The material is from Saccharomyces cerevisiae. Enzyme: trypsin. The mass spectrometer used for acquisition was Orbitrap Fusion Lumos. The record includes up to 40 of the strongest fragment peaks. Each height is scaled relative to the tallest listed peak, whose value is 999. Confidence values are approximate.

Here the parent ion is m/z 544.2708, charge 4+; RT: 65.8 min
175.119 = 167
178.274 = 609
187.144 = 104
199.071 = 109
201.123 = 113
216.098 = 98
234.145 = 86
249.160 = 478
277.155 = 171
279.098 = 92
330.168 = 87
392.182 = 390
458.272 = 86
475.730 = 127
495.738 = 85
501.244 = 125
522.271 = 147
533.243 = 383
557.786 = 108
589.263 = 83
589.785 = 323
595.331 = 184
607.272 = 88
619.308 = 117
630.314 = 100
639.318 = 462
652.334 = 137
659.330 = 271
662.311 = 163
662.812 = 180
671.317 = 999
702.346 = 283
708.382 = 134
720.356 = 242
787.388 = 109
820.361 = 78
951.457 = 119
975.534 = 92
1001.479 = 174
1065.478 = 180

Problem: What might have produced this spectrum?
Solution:
1) IYDLNTIYIDYQHLSM[Oxidation]R (high, 99%)

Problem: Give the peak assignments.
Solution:
- y1, 175.119
- internal-LS, 201.123
- internal-NT, 216.098
- a2, 249.160
- b2, 277.155
- internal-YD, 279.098
- y5 2+, 330.168
- b3, 392.182
- y4-CH4SO, 458.272
- y7 2+, 475.730
- y8-CH4SO 2+, 501.244
- y4, 522.271
- y8 2+, 533.243
- y9-CH4SO 2+, 557.786
- y9 2+, 589.785
- y5-CH4SO, 595.331
- b5, 619.308
- y10-CH4SO 2+, 639.318
- y5, 659.330
- y10-H2O 2+, 662.311
- y10-H2O 2+ M+1, 662.812
- y10 2+, 671.317
- b6-H2O, 702.346
- b6, 720.356
- y6, 787.388
- y8-CH4SO, 1001.479
- y8, 1065.478

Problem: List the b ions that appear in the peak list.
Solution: b2, b3, b5 and b6.

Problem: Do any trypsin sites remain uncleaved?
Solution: The peptide contains none.